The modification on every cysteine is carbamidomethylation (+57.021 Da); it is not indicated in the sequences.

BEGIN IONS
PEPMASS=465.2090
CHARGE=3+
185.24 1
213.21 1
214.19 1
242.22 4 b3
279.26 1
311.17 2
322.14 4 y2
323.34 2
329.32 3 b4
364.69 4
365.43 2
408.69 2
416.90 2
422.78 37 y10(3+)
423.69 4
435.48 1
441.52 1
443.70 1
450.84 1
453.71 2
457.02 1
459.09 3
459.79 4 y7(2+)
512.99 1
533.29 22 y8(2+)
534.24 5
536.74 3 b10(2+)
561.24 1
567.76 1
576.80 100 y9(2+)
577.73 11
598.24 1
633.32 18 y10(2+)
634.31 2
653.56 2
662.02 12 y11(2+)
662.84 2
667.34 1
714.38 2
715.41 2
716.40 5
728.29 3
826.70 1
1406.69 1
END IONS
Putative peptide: AGISFDNDHDFR
Confidence: 0.99
Theoretical neutral mass: 1392.6058 Da
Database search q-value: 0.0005
Protein: Uncharacterized protein (CGI_10012109, K1PQ20)
Species: Magallana gigas
Precursor neutral mass: 1392.605 Da

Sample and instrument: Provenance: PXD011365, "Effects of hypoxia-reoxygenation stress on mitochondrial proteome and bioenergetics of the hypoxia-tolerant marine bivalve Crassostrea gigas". The sample under study is from Magallana gigas. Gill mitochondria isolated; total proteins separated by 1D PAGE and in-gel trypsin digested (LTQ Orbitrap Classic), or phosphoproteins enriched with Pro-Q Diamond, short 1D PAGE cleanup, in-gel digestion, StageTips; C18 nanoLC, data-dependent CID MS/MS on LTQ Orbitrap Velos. Digested with trypsin. Fragment tolerance: 0.5 m/z.